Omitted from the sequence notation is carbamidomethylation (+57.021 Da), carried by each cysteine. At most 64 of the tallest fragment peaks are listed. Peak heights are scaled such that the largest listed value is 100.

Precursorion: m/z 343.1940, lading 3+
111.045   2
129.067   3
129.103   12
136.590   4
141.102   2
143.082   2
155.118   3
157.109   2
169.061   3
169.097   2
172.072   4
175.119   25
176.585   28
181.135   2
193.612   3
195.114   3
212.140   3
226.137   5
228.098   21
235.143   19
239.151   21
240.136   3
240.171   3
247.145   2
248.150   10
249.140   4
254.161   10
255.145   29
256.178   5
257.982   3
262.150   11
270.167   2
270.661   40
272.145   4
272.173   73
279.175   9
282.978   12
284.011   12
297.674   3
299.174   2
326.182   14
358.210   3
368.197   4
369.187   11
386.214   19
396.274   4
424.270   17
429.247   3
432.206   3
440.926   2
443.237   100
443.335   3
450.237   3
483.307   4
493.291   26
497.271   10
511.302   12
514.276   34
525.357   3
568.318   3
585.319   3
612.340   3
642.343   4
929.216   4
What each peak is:
129.067: GA internal
129.103: b2²⁺
136.590: y2²⁺
143.082: AA internal
157.109: y1-H2O
172.072: GN internal
175.119: y1
193.612: y3²⁺
240.171: b2-NH3
249.140: b5-NH3²⁺
254.161: y2-H2O
255.145: y2-NH3
272.173: y2
369.187: y3-NH3
386.214: y3
443.237: y4
450.237: y9²⁺
497.271: b5-NH3
514.276: y5
568.318: b6-NH3
585.319: y6
642.343: y7
Sequence: KKEGAAGNPR
Confidence: 0.99
Chemical formula: C42H74N16O14; Calculated monoisotopic mass: 1026.5570 Da; Mass error: +3.0 ppm; Source protein: Adaptin ear-binding coat-associated protein 2 (NECAP2, Q9NVZ3); Neutral mass: 1026.560 Da

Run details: The sample was taken from Homo sapiens. The protein sample was treated with trypsin for digestion. Fragmentation was done with HCD.